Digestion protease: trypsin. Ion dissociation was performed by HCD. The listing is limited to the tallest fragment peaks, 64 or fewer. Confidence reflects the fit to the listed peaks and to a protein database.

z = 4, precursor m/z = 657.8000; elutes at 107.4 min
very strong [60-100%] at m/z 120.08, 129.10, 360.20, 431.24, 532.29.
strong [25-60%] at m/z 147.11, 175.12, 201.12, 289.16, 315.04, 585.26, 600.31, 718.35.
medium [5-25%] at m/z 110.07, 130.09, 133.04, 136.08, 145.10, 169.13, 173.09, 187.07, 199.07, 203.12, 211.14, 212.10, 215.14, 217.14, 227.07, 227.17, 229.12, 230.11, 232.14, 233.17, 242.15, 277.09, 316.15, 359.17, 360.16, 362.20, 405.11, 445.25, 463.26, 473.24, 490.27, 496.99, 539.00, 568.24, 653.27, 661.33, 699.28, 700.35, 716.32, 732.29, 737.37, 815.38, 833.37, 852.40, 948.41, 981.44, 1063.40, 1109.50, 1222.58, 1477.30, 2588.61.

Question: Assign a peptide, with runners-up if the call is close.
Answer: LDNNQMVM(ox)ESDILQEDHHTSQK (0.98)

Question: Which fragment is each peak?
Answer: imm H at 110.07, y1-H2O+ at 129.10, y1-NH3+ at 130.09, y1+ at 147.11, y3-NH3++ at 173.09, a2+ at 201.12, b2+ at 229.12, internal SDI at 316.15, y3+ at 362.20, y4-H2O+ at 445.25, y4+ at 463.26, b5-NH3+ at 568.24, b5+ at 585.26, y5+ at 600.31, b6-NH3+ at 699.28, b6+ at 716.32, y6+ at 737.37, b7+ at 815.38, y7+ at 852.40, y8+ at 981.44, y9+ at 1109.50, y10+ at 1222.58

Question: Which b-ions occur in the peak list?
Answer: b2, b5, b6 and b7.